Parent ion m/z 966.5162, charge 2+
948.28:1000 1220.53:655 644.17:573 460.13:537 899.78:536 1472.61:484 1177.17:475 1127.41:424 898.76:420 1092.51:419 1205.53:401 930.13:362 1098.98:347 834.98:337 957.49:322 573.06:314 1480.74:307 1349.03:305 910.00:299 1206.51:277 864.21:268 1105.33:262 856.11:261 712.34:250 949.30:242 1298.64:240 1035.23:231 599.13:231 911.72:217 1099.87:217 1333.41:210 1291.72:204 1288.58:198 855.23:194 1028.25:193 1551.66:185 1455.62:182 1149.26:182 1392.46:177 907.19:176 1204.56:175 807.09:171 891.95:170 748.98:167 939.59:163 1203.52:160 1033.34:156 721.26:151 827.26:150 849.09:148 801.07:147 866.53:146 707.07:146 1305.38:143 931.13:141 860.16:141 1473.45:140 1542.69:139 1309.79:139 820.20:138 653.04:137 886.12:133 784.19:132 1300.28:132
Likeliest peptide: APLVAFIQNNGYAISTPR (99%)
Elemental formula: C88H138N24O25 | Calculated monoisotopic mass: 1931.0265 Da | Mass error: -4.5 ppm | Matched intensity: 34% | Backbone bonds with an ion: 10 of 17 | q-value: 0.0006 | Observed mass: 1931.018 Da | Order not fixed by the main ion series: A1-V4, S15-R18
Annotated peaks:
| m/z | ion |
|---|---|
| 460.13 | y4 |
| 573.06 | y5 |
| 599.13 | b6 |
| 644.17 | y6 |
| 712.34 | b7 |
| 807.09 | y7 |
| 864.21 | y8 |
| 957.49 | precursor-H2O++ |
| 1092.51 | y10 |
| 1203.52 | y11-NH3 |
| 1220.53 | y11 |
| 1288.58 | b12 |
| 1333.41 | y12 |
| 1455.62 | b14-NH3 |
| 1472.61 | b14 |
| 1473.45 | b14 M+1 |
| 1480.74 | y13 |
| 1542.69 | b15-NH3 |
| 1551.66 | y14 |

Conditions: The peptides result from digestion with trypsin. Instrument = Orbitrap Fusion Lumos; fragmentation = CID. MS2 resolution: low (0.5 m/z tolerance).